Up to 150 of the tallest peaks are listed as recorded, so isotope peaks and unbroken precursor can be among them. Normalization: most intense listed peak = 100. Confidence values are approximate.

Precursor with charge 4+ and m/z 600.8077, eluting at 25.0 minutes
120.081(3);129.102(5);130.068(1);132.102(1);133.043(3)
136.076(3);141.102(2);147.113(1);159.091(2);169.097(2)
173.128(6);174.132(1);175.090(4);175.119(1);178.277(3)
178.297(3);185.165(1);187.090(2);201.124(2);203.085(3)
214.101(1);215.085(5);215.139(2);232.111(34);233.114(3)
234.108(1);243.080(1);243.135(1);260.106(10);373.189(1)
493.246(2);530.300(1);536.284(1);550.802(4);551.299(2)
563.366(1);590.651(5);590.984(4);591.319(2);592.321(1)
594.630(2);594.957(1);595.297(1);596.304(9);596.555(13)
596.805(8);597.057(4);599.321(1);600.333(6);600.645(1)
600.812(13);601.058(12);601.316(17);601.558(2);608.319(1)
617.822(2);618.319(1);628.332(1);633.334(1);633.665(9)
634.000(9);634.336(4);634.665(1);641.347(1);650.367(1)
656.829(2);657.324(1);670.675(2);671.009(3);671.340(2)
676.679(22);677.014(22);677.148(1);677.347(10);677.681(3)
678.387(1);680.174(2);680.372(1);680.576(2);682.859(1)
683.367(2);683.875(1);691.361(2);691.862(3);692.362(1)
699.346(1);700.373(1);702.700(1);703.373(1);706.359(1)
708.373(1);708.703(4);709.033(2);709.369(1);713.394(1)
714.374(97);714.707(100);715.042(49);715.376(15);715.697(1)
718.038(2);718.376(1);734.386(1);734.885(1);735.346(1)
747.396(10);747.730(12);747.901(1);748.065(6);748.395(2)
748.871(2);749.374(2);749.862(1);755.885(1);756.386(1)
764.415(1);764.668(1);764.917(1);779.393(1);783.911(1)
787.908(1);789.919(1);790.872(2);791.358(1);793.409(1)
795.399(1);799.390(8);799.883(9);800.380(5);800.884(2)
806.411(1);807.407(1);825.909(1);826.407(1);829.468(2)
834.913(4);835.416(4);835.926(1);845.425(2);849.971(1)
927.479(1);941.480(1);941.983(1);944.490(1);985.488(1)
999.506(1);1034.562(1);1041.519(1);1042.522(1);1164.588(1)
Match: C[Carbamidomethyl]VLEEGERVLDRDWLLQNR
Chance of being right: 99%
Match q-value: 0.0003; Protein: Beta/gamma crystallin domain-containing protein 3 (Crybg3, Q80W49); Species: Mus musculus; Residues whose order the peaks leave open: G6-L10, W14-L15, L16-N18
Interpreted peaks:
- y1 +R, 175.119
- y4 +LQN, 530.300
- y6 +WL, 829.468
- y7 +D, 944.490
- y8^2 +R, 550.802
- y9^2 +D, 608.319
- y14^3, 590.651
- y15^3 +E, 633.665
- y16^3 +E, 676.679
- y17^3 +L, 714.374
- y18^3 +V, 747.396
- b2 +C[Carbamidomethyl]V, 260.106
- b3 +L, 373.189
- y15-17^2, 941.480
- a1, 133.043
- a2, 232.111
- precursor-18^4, 596.304
- precursor-17^4, 596.555
- int(LE-28), 215.139
- int(LE), 243.135
- Imm-W, 159.091
- a2 13C, 233.114
- y8^2 13C, 551.299
- y14^3 13C, 590.984
- y14^3 13C2, 591.319
- precursor-17^4 13C, 596.805
- precursor-17^4 13C2, 597.057
- y15^3 13C, 634.000
- y15^3 13C2, 634.336
- y15^3 13C3, 634.665
- y16^3 13C, 677.014
- y16^3 13C2, 677.347
- y16^3 13C3, 677.681
- y17^3 13C, 714.707
- y17^3 13C2, 715.042
- y17^3 13C3, 715.376
- y18^3 13C, 747.730
- y18^3 13C2, 748.065
- y18^3 13C3, 748.395
- y15-17^2 13C, 941.983

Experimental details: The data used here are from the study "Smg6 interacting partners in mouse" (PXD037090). Sample species: Mus musculus. Sample conditions: material: chromatoid body from testis; genotype: control (Smg6 floxed, Ngn3-Cre negative); extract: DDX4 immunoprecipitation (chromatoid body isolation). Protein cleavage by trypsin. The fragmentation method was HCD, and the measurements were made on LTQ Orbitrap Elite.